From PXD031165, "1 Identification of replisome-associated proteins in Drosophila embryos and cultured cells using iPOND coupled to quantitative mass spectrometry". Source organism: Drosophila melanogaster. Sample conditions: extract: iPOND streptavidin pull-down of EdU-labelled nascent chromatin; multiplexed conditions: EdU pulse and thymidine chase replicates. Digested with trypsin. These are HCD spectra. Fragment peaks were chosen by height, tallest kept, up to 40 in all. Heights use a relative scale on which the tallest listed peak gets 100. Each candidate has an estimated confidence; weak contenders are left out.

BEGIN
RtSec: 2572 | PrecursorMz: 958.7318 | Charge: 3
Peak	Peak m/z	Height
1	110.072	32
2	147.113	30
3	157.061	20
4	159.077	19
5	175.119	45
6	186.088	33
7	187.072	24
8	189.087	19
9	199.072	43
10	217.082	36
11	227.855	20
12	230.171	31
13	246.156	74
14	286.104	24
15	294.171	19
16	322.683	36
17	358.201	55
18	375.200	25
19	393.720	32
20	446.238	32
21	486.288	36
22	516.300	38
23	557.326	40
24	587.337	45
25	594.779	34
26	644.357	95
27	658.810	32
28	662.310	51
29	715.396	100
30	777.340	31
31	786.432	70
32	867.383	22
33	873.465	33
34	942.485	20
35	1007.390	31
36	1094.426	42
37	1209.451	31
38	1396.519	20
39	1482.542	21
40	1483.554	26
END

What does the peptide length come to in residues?
28 amino acid residues.

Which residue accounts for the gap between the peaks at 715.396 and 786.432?
It works out to 71.036, which fits alanine (A) (residue mass 71.037).

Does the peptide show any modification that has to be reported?
Yes, a TMT 6/10/11-plex tag on the N-terminus.

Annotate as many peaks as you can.
y1 +R 175.119 | y2 +A 246.156 | y3 +E 375.200 | y4 +A 446.238 | y6 +SE 662.310 | y7 +D 777.340 | y9 +DD 1007.390 | y10 +S 1094.426 | y11 +D 1209.451 | y14 +SGE 1482.542 | b4 516.300 | b5 +A 587.337 | b6 +G 644.357 | b7 +A 715.396 | b8 +A 786.432 | b9 +S 873.465 | b10-H2O 942.485 | AS internal 159.077 | GAG internal 186.088 | GE internal 187.072 | SE-CO internal 189.087 | SE-H2O internal 199.072 | SE internal 217.082 | cleaved tag 230.171 | y14 M+1 1483.554

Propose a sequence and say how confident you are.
{"(+229.16)-SAAGAGAASSSESESGEDSDDDSEAEAR": 0.99}